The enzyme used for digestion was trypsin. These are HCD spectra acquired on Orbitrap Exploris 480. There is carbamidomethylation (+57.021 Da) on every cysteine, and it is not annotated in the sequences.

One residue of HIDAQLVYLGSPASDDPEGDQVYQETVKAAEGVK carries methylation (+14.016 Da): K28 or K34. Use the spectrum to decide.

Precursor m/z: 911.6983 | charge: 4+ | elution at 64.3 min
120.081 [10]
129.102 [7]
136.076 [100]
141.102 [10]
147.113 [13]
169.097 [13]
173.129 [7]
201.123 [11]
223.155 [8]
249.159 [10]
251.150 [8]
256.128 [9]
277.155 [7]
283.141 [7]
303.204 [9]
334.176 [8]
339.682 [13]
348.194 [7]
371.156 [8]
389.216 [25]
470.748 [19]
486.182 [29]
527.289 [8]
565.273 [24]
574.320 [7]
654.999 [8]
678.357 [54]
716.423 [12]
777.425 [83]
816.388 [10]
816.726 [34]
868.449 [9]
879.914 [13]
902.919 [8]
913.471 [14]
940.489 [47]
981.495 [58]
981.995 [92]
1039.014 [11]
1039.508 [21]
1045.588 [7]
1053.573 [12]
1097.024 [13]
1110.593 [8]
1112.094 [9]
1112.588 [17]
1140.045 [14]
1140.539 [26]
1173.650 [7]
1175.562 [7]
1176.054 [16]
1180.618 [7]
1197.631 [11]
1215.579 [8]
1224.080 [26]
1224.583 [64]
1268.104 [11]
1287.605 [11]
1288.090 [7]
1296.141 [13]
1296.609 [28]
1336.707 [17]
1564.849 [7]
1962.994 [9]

ion(s): y1 at 147.113, y3 at 303.204 and y6 at 574.320 | fits: K28 | does not fit: K34. The site is K28: HIDAQLVYLGSPASDDPEGDQVYQETVK[Methyl]AAEGVK.

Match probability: 85%
Peaks accounted for: 129.102 -> y1-H2O | 136.076 -> Y immonium | 141.102 -> int. PA-CO | 147.113 -> y1 | 169.097 -> int. PA | 173.129 -> int. TV-CO | 201.123 -> int. TV | 223.155 -> a2 | 249.159 -> int. YL-CO | 251.150 -> b2 | 256.128 -> int. SPA | 277.155 -> int. YL | 283.141 -> b5++ | 303.204 -> y3 | 334.176 -> int. YLG | 339.682 -> b6++ | 371.156 -> int. PASD | 389.216 -> b7++ | 470.748 -> b8++ | 486.182 -> int. PASDD | 527.289 -> b9++ | 565.273 -> b5 | 574.320 -> y6 | 678.357 -> b6 | 716.423 -> y7 | 777.425 -> b7 | 816.388 -> y23+++ | 868.449 -> y16++ | 940.489 -> b8 | 981.495 -> y18++ | 981.995 -> y18++ isotope | 1039.014 -> y19++ | 1039.508 -> y19++ isotope | 1045.588 -> y10 | 1053.573 -> b9 | 1110.593 -> b10 | 1140.045 -> y21++ | 1140.539 -> y21++ isotope | 1173.650 -> y11 | 1175.562 -> y22++ | 1176.054 -> y22++ isotope | 1197.631 -> b11 | 1215.579 -> y23-NH3++ | 1224.080 -> y23++ | 1224.583 -> y23++ isotope | 1287.605 -> y25-NH3++ | 1336.707 -> y12